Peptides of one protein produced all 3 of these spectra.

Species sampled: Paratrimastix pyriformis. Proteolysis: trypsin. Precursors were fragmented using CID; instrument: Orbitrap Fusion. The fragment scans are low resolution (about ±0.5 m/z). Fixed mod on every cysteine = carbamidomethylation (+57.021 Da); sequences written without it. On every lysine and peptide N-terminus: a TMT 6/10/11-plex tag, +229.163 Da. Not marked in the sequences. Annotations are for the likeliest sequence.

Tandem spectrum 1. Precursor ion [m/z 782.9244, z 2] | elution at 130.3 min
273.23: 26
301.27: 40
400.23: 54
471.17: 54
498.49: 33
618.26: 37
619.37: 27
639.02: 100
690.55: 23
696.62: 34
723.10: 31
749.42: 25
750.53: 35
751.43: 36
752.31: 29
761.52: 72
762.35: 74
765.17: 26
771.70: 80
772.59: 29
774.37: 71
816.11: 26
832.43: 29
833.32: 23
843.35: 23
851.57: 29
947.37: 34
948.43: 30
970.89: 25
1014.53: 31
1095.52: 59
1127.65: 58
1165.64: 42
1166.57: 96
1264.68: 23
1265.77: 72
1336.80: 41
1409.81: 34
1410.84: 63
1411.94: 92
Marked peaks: 816.11 = y6 | 947.37 = y7 | 1165.64 = y9 | 1264.68 = y10 | 301.27 = b1 | 400.23 = b2 | 471.17 = b3 | 618.26 = b4 | 749.42 = b5 | 832.43 = b6-H2O | 273.23 = a1
Hits:
#1 AVAFMTYLYTR (0.99)

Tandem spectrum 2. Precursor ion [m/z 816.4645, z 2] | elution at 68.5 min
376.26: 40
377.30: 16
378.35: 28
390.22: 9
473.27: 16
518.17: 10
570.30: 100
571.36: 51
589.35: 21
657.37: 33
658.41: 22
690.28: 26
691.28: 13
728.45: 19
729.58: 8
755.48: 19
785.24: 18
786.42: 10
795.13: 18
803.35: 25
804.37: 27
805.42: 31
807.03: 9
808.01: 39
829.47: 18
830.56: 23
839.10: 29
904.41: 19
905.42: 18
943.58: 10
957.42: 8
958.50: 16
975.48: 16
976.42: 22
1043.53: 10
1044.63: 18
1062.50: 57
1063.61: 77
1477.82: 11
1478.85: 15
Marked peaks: 376.26 = y1 | 473.27 = y2 | 570.30 = y3 | 657.37 = y4 | 728.45 = y5 | 829.47 = y6 | 1043.53 = y8 | 390.22 = b1 | 518.17 = b2 | 589.35 = b3 | 690.28 = b4 | 803.35 = b5 | 904.41 = b6 | 975.48 = b7 | 1062.50 = b8 | 957.42 = b7-H2O | 958.50 = b7-NH3 | 691.28 = b4 13C | 729.58 = y5 13C
Hits:
#1 CQATITASPPK (0.99)

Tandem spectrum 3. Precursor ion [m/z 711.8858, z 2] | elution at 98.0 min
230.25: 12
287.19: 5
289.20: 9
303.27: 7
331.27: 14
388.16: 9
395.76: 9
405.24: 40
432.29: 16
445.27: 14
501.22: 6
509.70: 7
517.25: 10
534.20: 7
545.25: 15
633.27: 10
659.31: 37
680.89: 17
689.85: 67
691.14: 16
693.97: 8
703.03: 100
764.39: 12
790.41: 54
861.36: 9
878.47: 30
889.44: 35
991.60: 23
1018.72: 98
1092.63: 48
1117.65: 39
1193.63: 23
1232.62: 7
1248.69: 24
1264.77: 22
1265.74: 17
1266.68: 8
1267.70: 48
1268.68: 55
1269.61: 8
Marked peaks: 405.24 = y3 | 534.20 = y4 | 633.27 = y5 | 764.39 = y6 | 878.47 = y7 | 991.60 = y8 | 1092.63 = y9 | 331.27 = b1 | 432.29 = b2 | 545.25 = b3 | 659.31 = b4 | 790.41 = b5 | 889.44 = b6 | 1018.72 = b7 | 1117.65 = b8 | 1248.69 = b9 | 289.20 = y2-NH3 | 388.16 = y3-NH3 | 861.36 = y7-NH3 | 303.27 = a1 | 517.25 = y4-NH3 or a3 | 703.03 = prec-H2O(2+)
Hits:
#1 TTLNMVEVMR (0.99)

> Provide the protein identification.
RING-type domain-containing protein (PAPYR_2627, A0ABQ8UUW8).